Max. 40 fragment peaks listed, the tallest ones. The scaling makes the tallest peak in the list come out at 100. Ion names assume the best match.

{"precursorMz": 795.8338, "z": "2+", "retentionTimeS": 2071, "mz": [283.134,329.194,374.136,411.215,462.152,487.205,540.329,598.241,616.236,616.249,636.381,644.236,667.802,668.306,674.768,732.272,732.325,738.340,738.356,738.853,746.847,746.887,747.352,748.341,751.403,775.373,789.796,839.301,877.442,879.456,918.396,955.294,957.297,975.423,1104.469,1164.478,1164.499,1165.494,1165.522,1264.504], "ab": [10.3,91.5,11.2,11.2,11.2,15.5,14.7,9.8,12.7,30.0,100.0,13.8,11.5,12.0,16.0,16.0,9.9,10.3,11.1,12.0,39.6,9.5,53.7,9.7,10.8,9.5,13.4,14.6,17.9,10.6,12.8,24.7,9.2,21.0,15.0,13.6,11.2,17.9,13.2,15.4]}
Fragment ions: 329.194 y3 | 636.381 y6 | 751.403 y7 | 918.396 y8 | 975.423 y9 | 1104.469 y10 | 674.768 y12^2 | 487.205 b4 | 616.249 b5 | 955.294 b8 | 877.442 y9-98 | 598.241 b5-18 | 1164.499 b11-98 | 746.847 p-98^2 | 747.352 p-98^2 iso1
Call: ELDEEGS[Phospho]DPPLPGR [confident]
Monoisotopic mass: 1589.6610 Da
Precursor mass error: -5.0 ppm
Matched intensity: 61%
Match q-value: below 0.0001
Source protein: Protein cholesin (CHLSN, Q9BRJ6)
Residues: 169-182
Species: Homo sapiens
Measured neutral mass: 1589.653 Da

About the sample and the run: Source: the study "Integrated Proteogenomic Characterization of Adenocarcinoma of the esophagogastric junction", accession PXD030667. organism=Homo sapiens. Digestion enzyme: trypsin. The instrument used was autoflex.